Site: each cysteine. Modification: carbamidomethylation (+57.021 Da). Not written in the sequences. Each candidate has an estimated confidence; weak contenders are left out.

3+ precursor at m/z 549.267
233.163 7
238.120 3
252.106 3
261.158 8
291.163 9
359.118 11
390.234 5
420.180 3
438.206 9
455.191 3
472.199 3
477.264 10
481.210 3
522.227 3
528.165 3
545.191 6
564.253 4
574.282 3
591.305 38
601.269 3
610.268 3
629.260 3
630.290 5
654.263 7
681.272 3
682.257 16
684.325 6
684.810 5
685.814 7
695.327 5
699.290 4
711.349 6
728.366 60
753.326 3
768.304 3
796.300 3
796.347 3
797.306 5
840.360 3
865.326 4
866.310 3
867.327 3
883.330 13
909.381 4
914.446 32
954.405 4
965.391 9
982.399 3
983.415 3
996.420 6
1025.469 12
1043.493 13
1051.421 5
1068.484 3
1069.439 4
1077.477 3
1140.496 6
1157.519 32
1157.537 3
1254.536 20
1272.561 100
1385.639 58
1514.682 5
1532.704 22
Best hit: IFIN[Deamidated]NEWHNSVSGK
Estimated confidence: 0.80
Alternative assignments: IFINN[Deamidated]EWHNSVSGK [0.15]
Localization is not certain.
Protein: Aldehyde dehydrogenase 1A1 (Aldh1a1, P24549) | Location: 23-36 | Protein's organism: Mus musculus
Marked peaks for the leading candidate: y11 at 1272.561; y7 at 728.366; y12 at 1385.639; y6 at 591.305; y8 at 914.446; y13 at 1532.704; y11-H2O at 1254.536; y9 at 1043.493; y9-H2O at 1025.469; internal N[Deamidated]NE at 359.118; y5 at 477.264; y3 at 291.163; internal HNSV at 438.206; b2 at 261.158; a2 at 233.163; y7-NH3 at 711.349; y10-NH3 at 1140.496; y12-H2O^2+ at 684.325; y13-H2O at 1514.682; y12-NH3^2+ at 684.810; y4 at 390.234; internal IN[Deamidated]NE at 472.199; y6-NH3 at 574.282; y10 at 1157.537; internal HN at 252.106

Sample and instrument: Organism: Mus musculus. Experimental condition: material: sperm from caudal epididymis; time: 8 weeks old; multiplexed genotypes: Tmem232 knockout and wild type. Digestion: trypsin. The peptides were measured on timsTOF Pro. Multiply charged fragments may be listed at their singly charged m/z, since the data were charge-deconvoluted.